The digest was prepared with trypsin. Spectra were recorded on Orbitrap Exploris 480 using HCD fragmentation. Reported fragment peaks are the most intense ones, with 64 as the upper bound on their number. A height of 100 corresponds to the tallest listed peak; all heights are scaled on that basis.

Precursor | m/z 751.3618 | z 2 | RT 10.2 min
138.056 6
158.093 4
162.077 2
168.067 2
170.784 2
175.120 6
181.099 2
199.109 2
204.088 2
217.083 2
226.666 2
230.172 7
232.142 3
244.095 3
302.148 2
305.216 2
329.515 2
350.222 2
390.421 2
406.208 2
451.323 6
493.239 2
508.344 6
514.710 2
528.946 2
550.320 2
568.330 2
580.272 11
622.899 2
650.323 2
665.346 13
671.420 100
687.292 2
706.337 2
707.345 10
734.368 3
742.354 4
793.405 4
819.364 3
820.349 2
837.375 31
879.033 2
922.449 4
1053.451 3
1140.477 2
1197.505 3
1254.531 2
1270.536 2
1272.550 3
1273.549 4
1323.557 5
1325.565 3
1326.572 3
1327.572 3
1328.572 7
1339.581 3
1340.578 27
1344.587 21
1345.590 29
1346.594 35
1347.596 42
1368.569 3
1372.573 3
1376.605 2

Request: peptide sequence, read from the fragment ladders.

Since the precursor at m/z 751.3618 has charge 2+, its neutral mass is 1500.709 Da.

Reading from the C-terminal end, the y series starts at water plus a proton (19.018):
y1 175.120: +156.102 = R
y2 232.142: +57.022 = G
y4 406.208: +174.066 = a mass that would fit A + C, or S + S
y5 493.239: +87.031 = S
y6 580.272: +87.033 = S
y8 837.375: +257.103 = a mass that would fit A + W, or E + Q
y10 1053.451: +216.076 = a mass that would fit C + L/I, or D + T, or E + S
y11 1140.477: +87.026 = S
Step from the last y ion to MH+: 361.24 = G with the terminal +304.21

From a start of one proton (1.007), the b ions read from the N-terminal end:
b 550.320: +549.313 = an open gap
b 665.346: +115.026 = D
b 793.405: +128.059 = Q
b 922.449: +129.044 = E

From b 550.320, y 1053.451 and the neutral mass: 101.05 = T

What the steps support is [+304.2071]-GSTDQESS[gap 174.066]GR; they leave the rest open.

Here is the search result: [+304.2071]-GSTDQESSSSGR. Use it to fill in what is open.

174.066 = SS (calculated 174.064)
Whole peptide: calculated 1500.698 Da, measured 1500.709.

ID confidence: 99%
Peak identities:
175.12: y_1
232.14: y_2
406.21: y_4
493.24: y_5
580.27: y_6
837.38: y_8
1053.45: y_10
1140.48: y_11
550.32: b_3
665.35: b_4
793.41: b_5
922.45: b_6
158.09: y_1-NH3
302.15: y_3-NH3
819.36: y_8-H2O
820.35: y_8-NH3
742.35: precursor-H2O(2+)
305.22: cleaved tag